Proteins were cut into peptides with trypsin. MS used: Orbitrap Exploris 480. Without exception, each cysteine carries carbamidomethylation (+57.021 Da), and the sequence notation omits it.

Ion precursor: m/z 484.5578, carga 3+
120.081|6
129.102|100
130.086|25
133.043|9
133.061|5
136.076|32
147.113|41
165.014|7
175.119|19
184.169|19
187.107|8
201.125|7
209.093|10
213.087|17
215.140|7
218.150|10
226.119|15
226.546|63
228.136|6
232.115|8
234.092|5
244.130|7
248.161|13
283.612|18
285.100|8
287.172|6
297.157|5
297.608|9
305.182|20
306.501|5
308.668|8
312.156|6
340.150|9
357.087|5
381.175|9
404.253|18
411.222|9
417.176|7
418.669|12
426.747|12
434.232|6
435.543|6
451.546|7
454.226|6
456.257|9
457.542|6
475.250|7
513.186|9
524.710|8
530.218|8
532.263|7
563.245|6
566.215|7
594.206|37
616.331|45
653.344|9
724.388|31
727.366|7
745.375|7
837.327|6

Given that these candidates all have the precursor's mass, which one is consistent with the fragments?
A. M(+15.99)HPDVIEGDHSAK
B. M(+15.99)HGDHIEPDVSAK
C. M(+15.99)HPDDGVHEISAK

Answer: B (M(+15.99)HGDHIEPDVSAK). b and y ions with a match: 4 for A, 12 for B and 4 for C.

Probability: 99%
Fragment assignments: y_1 at 147.113 | y_2 at 218.150 | y_3 at 305.182 | y_4 at 404.253 | y_6 at 616.331 | y_6²⁺ at 308.668 | y_7 at 745.375 | y_12³⁺ at 435.543 | b_2 at 285.100 | b_5 at 594.206 | b_5²⁺ at 297.608 | b_7²⁺ at 418.669 | b_9²⁺ at 524.710 | y_1-H2O at 129.102 | y_1-NH3 at 130.086 | y_2-NH3 at 201.125 | y_3-H2O at 287.172 | y_7-H2O at 727.366 | a_5 at 566.215 | int. PDV at 312.156